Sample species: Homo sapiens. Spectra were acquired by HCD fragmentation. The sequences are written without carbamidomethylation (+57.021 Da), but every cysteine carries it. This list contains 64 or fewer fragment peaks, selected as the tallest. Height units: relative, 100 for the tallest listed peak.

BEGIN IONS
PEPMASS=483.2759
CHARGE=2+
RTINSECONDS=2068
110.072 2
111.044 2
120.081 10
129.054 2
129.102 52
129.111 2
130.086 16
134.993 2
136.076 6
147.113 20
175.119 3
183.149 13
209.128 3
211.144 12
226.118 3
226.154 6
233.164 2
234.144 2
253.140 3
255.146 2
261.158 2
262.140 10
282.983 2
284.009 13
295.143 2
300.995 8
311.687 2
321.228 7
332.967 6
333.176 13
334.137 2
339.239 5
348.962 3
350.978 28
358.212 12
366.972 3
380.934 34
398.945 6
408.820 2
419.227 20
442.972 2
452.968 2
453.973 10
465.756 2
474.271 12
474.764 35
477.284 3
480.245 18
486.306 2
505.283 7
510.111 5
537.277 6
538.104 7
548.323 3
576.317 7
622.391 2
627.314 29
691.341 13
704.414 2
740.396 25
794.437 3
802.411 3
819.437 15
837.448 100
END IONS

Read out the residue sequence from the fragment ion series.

Precursor neutral mass is 964.537 Da (m/z 483.2759, charge state 2+).

The y ions, taken from the C-terminus, build up from water plus a proton (19.018):
y1 147.113: +128.095 = K
y2 262.140: +115.027 = D
y3 333.176: +71.036 = A
y4 480.245: +147.069 = F
y5 627.314: +147.069 = F
y6 740.396: +113.082 = L/I
y7 837.448: +97.052 = P
What is left from the last y ion to MH+: 128.10 = K

b ladder as read from the N-terminus, with a proton (1.007) as the base:
b2 226.154: +225.147 = possibly K + P (order not shown)
b3 339.239: +113.085 = L/I
b4 486.306: +147.067 = F
b6 704.414: +218.108 = possibly A + F (order not shown)
b7 819.437: +115.023 = D
Difference between MH+ less water and the last b ion: 128.10 = K

Calculated mass 964.538 Da; matched peptide KPLFFADK. The ladders do not distinguish L from I.

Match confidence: 0.99
Fragment matches: 147.11 (y1+); 262.14 (y2+); 333.18 (y3+); 480.25 (y4+); 627.31 (y5+); 740.40 (y6+); 837.45 (y7+); 419.23 (y7++); 226.15 (b2+); 339.24 (b3+); 486.31 (b4+); 704.41 (b6+); 819.44 (b7+); 129.10 (y1-H2O+); 130.09 (y1-NH3+); 209.13 (b2-NH3+); 321.23 (b3-H2O+); 802.41 (b7-NH3+); 474.27 (parent-H2O++); 474.76 (parent-NH3++); 183.15 (int PL-CO); 211.14 (int PL); 233.16 (int LF-CO); 261.16 (int LF); 295.14 (int FF); 334.14 (int FAD); 358.21 (int PLF); 505.28 (int PLFF); 576.32 (int PLFFA); 691.34 (int PLFFAD); 120.08 (imm. F)